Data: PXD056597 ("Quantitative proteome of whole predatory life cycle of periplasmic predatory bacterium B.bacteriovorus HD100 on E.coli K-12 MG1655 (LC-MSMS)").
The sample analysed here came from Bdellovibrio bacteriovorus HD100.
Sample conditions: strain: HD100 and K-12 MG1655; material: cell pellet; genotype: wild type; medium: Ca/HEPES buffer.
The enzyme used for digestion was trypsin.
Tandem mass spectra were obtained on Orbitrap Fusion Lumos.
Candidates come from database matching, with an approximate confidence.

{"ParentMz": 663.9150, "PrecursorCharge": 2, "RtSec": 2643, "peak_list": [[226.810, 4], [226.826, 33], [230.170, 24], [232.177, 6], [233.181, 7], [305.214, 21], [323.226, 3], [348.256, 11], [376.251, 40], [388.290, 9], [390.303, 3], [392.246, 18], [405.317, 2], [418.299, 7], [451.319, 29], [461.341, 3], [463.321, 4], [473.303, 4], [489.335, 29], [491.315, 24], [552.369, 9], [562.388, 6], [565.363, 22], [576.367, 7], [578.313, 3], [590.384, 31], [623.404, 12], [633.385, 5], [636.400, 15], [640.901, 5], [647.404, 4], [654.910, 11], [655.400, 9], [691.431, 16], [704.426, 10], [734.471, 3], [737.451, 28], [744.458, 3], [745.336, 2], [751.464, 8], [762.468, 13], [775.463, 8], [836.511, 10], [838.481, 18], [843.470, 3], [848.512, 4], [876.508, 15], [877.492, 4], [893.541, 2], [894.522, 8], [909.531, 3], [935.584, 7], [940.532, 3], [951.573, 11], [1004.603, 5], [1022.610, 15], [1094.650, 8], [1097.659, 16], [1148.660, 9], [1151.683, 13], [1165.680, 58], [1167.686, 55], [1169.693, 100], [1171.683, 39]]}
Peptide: [+304.2071]-SVVTANK[+304.2071] (0.99)
PTMs: a TMTpro tag on the N-terminus and a TMTpro tag on K7 | Molecular formula: C46[13C]14H105N11[15N]4O17 | Calculated monoisotopic mass: 1325.8164 Da | Precursor mass error: -0.7 ppm | Backbone bonds with an ion: 6 of 6 | Protein match: Cytochrome c domain-containing protein (Bd2529, Q6MK81) | Protein positions: 172-178 | Stretches of unproven order: none
Peak identities: 305.214 intact tag, 392.246 b1, 451.319 y1, 463.321 a2, 473.303 b2-H2O, 491.315 b2, 562.388 a3, 565.363 y2, 590.384 b3, 636.400 y3, 654.910 precursor-H2O 2+, 655.400 precursor-NH3 2+, 691.431 b4, 734.471 a5, 737.451 y4, 744.458 b5-H2O, 762.468 b5, 836.511 y5, 848.512 a6, 876.508 b6, 935.584 y6